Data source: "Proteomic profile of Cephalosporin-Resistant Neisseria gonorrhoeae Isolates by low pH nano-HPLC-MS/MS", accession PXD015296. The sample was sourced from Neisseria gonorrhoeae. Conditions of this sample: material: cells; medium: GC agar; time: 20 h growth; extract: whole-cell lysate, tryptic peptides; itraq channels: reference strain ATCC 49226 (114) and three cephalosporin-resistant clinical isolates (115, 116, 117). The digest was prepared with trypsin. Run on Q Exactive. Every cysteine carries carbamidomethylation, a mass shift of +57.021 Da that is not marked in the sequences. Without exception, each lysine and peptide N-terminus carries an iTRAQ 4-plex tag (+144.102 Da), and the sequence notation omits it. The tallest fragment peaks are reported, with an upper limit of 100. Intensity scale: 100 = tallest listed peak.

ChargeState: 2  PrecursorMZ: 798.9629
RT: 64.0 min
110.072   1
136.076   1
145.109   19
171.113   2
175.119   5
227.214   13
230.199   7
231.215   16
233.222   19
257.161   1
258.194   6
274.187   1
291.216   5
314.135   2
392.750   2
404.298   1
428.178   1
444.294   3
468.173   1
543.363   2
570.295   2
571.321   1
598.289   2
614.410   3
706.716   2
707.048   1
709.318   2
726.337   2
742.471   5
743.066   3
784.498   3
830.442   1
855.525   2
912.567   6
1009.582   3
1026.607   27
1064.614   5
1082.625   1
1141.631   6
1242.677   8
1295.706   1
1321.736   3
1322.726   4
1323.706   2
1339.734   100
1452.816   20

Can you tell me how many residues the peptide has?
Residues: 14.

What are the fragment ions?
| m/z | ion |
|---|---|
| 175.119 | y1 +R |
| 274.187 | y2 +V |
| 444.294 | y4 +AV |
| 543.363 | y5 +V |
| 912.567 | y9 |
| 1026.607 | y10 +N |
| 1141.631 | y11 +D |
| 1242.677 | y12 +T |
| 1339.734 | y13 +P |
| 258.194 | b1 +I |
| 571.321 | b4 +PTD |
| 257.161 | y2-17 |
| 1009.582 | y10-17 |
| 1321.736 | y13-18 |
| 1322.726 | y13-17 |
| 230.199 | a1 |
| 171.113 | GL internal |
| 314.135 | PTD internal |
| 428.178 | PTDN internal |
| 145.109 | cleaved tag |

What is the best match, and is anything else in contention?
IPTDNGLQAVAVVR (prob. 99%)

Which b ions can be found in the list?
b1 and b4.